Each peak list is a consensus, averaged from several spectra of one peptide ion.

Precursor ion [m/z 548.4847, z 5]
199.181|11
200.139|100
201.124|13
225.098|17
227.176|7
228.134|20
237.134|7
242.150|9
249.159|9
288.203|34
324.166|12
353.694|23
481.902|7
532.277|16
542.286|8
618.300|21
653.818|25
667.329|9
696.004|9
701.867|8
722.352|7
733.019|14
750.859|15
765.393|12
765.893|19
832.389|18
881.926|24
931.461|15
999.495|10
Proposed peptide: NILAIQSHVVYGHAGNSAAEFPMRR
Confidence: fairly high
PTMs: none
Molecular formula: C120H188N38O34S
Calculated mass: 2737.3871 Da
Share of listed intensity explained: 74%
Bond coverage: 10 of 24
Residues the ladder does not order: N1-I2, L3-Q6, S7-H8, G15-E20, F21-R25
Labelled peaks: 199.181 internal-IL-CO, 200.139 a2+, 225.098 internal-SH, 227.176 internal-IL, 228.134 b2+, 237.134 internal-HV, 242.150 internal-IQ, 324.166 internal-SHV, 353.694 y5++, 481.902 y13+++, 532.277 internal-FPMR, 542.286 y4-NH3+, 618.300 y11++, 653.818 y12++, 696.004 y19+++, 722.352 y13++, 750.859 y14++, 832.389 y15++, 881.926 y16++, 931.461 y17++

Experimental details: The sample is from Escherichia coli. Fragmentation method: HCD.